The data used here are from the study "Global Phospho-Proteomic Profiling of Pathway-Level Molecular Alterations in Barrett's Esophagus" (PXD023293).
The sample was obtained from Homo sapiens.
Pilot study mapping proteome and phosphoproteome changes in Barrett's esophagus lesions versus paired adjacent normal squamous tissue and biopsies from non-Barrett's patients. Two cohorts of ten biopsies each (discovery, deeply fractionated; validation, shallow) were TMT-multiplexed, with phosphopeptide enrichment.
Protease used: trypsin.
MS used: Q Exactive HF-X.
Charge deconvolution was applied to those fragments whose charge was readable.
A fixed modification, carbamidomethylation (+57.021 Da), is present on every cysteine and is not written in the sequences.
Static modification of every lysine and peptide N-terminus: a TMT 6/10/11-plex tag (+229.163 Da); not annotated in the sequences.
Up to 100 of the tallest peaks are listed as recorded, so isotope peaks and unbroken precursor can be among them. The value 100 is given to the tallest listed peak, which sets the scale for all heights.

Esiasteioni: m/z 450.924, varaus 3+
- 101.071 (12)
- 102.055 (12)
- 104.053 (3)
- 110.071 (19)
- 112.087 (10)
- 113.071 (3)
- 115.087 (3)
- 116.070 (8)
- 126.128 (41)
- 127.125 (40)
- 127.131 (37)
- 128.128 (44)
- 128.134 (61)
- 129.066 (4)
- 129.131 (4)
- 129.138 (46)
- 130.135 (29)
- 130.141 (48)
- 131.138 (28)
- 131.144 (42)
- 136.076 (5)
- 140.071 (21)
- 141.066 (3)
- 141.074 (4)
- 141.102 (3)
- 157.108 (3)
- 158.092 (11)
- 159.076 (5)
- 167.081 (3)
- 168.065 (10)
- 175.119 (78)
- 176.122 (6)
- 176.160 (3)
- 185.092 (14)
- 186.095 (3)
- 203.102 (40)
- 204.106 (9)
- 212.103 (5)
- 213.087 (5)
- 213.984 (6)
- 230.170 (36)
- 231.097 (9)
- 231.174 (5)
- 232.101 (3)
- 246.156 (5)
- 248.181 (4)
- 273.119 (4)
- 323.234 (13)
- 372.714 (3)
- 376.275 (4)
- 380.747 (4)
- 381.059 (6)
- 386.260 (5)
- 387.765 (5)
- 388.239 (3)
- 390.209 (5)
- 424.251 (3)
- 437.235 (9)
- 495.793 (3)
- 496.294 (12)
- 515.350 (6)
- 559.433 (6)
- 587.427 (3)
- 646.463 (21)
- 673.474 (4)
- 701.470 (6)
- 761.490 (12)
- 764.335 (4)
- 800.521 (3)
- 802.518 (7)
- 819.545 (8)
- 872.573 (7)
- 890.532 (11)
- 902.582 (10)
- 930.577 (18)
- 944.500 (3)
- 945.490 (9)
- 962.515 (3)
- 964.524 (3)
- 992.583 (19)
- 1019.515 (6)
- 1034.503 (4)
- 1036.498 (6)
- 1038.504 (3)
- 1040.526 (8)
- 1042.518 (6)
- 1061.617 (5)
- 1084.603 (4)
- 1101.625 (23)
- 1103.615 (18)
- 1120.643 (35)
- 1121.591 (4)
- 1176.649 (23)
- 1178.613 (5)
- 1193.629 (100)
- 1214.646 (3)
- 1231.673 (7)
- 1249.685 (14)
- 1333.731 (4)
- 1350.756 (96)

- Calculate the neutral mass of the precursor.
  Applying (m/z − 1.00728) × 3 yields 1349.750 Da.

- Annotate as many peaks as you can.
  175.119,y1
764.335,y6
587.427,b1
701.470,b2
802.518,b3
930.577,b4
1061.617,b5
1176.649,b6
157.108,y1-H2O
158.092,y1-NH3
273.119,y2-NH3
559.433,a1
673.474,a2
902.582,a4
1350.756,p
101.071,Q immonium
104.053,M immonium
112.087,R-NH3 immonium
230.170,tag ion
126.128,reporter
127.125,reporter
127.131,reporter
128.128,reporter
128.134,reporter
129.131,reporter
129.138,reporter
130.135,reporter
130.141,reporter
131.138,reporter
131.144,reporter
176.122,y1 iso1
231.174,tag ion iso1

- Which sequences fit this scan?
  KNTQMDR - 0.98

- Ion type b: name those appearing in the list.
  b1, b2, b3, b4, b5 and b6.

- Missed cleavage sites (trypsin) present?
  1 altogether: after K1.